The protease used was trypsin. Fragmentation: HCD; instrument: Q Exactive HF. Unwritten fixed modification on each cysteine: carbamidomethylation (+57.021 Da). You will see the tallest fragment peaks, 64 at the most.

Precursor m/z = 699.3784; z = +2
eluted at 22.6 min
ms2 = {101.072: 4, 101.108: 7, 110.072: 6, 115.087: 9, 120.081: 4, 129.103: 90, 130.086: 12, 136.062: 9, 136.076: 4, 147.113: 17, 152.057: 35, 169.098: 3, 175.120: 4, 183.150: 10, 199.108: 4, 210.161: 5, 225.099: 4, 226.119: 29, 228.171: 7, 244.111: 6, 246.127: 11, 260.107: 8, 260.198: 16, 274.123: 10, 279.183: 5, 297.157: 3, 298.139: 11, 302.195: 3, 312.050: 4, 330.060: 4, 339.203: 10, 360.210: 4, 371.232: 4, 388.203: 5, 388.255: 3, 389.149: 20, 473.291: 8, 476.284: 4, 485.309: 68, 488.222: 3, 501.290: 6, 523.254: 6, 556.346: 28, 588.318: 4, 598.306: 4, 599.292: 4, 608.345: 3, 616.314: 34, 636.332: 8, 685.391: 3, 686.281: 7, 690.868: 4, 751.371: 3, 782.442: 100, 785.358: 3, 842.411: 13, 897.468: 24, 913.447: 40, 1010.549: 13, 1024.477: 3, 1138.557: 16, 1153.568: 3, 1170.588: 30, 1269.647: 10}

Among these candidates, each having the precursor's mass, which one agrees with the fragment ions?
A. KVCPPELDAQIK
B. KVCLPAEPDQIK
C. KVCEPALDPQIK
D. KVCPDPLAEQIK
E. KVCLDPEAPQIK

Candidate E, KVCLDPEAPQIK. Matching the b and y ions to the spectrum gives 9 for A, 11 for B, 11 for C, 9 for D and 18 for E.

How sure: 99%
Marked peaks: y1 at 147.113, y2 at 260.198, y3 at 388.255, y4 at 485.309, y5 at 556.346, y6 at 685.391, y7 at 782.442, y8 at 897.468, y9 at 1010.549, y10 at 1170.588, y11 at 1269.647, b2 at 228.171, b3 at 388.203, b4 at 501.290, b5 at 616.314, b7 at 842.411, b8 at 913.447, b10 at 1138.557, y1-H2O at 129.103, y1-NH3 at 130.086, y3-NH3 at 371.232, y10-NH3 at 1153.568, b2-H2O at 210.161, b5-H2O at 598.306, b5-NH3 at 599.292, a1 at 101.108, a3 at 360.210, a4 at 473.291, a5 at 588.318, precursor-NH3 2+ at 690.868, int AP at 169.098, int PQ at 226.119, int CL-CO at 246.127, int VC at 260.107, int CL at 274.123, int APQ at 297.157, int PEA at 298.139, int PQI at 339.203, int CLD at 389.149, int VCLD at 488.222, int PEAPQ at 523.254, int PEAPQI at 636.332, imm Q at 101.072